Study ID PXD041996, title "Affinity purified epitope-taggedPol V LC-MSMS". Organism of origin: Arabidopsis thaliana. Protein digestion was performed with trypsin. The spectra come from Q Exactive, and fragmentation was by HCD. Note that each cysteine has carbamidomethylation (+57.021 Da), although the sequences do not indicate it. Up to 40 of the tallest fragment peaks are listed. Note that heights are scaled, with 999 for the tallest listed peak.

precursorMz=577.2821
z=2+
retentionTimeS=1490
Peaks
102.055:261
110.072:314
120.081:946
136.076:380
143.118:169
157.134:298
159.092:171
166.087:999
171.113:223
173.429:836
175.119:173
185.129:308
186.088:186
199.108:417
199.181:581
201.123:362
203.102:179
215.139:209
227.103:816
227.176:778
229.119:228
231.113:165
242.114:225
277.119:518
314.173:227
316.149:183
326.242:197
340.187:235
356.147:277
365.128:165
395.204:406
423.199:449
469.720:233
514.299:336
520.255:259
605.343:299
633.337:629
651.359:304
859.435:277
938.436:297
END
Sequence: LDGHPLPEEF (99%)
Molecular formula: C53H76N12O17
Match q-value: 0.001
Termini: one end was not made by the enzyme
Residues whose order the peaks leave open: L1-D2, G3-H4, P7-E8
Assigned peaks:
102.055  imm. E
110.072  imm. H
120.081  imm. F
166.087  y1
201.123  a2
229.119  b2
277.119  y2-H2O
340.187  internal LPE
356.147  internal PEE
395.204  a4
423.199  b4
520.255  b5
605.343  a6
633.337  b6
859.435  b8